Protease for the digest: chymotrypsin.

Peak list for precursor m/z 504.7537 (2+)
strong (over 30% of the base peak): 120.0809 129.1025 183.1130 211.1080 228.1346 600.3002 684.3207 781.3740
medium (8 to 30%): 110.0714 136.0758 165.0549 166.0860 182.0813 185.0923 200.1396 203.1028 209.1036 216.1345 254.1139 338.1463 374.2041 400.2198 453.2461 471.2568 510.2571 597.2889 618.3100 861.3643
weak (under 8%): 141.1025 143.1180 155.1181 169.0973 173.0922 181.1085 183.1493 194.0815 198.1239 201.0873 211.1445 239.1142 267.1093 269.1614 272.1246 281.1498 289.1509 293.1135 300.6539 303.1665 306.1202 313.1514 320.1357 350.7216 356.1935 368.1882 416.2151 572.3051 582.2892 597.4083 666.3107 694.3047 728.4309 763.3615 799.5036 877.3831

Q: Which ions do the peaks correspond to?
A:
y1	182.0813
y4	510.2571
y5	597.2889
y6	684.3207
y7	781.3740
b2	228.1346
y2-H2O	293.1135
y6-H2O	666.3107
y7-H2O	763.3615
b2-NH3	211.1080
a2	200.1396
int. PSS-H2O	254.1139
int. PSS	272.1246
int. SSK	303.1665
int. SSKA	374.2041
int. PSSK	400.2198
int. SKAE	416.2151
int. PSSKA	471.2568
int. PSSKAE	600.3002
imm. Y	136.0758

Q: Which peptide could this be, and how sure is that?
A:
1) LNPSSKAEY | high

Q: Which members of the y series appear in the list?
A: y1, y4, y5, y6 and y7.

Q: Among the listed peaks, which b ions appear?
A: b2.

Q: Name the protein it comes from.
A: Probable NADH dehydrogenase [ubiquinone] iron-sulfur protein 7, mitochondrial (nduf-7, Q94360), residues 40 to 48.